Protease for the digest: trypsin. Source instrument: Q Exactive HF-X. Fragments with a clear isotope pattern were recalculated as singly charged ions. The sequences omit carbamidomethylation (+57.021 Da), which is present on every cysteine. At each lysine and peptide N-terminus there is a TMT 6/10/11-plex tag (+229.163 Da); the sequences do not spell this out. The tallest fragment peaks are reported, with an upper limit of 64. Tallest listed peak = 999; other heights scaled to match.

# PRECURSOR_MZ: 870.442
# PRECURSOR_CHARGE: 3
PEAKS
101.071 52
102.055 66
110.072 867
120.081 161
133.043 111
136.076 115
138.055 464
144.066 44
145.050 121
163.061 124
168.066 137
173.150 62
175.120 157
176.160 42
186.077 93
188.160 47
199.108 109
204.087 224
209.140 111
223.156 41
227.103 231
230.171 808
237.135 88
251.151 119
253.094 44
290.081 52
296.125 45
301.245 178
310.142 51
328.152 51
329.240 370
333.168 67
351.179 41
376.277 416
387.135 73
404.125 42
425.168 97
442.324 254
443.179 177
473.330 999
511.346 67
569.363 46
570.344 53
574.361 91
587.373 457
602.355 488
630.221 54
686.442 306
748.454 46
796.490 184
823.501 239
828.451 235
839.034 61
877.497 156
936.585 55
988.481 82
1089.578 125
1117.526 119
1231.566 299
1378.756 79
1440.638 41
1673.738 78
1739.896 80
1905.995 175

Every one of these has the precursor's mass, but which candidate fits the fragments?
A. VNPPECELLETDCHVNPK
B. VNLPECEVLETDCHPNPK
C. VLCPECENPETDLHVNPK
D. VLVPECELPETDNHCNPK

Choose C, VLCPECENPETDLHVNPK.

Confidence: very high
Fragment matches:
mz,ion
102.06,immonium E
110.07,immonium H
133.04,immonium C(cam)
199.11,internal PE-CO
209.14,internal HV-CO
223.16,internal LH-CO
227.10,internal PE
230.17,whole tag
237.14,internal HV
251.15,internal LH
290.08,internal EC
301.25,a1
310.14,internal PET-H2O
328.15,internal PET
329.24,b1
351.18,internal HVN
376.28,y1
387.14,internal CPE
404.13,internal CEN
442.32,b2
443.18,internal PETD
473.33,y2
569.36,y3-H2O
570.34,y3-NH3
574.36,a3
587.37,y3
602.36,b3
630.22,internal PECEN
686.44,y4
823.50,y5
828.45,b5
936.59,y6
988.48,b6
1117.53,b7
1231.57,b8
1378.76,y10
1440.64,b10-NH3
1673.74,b12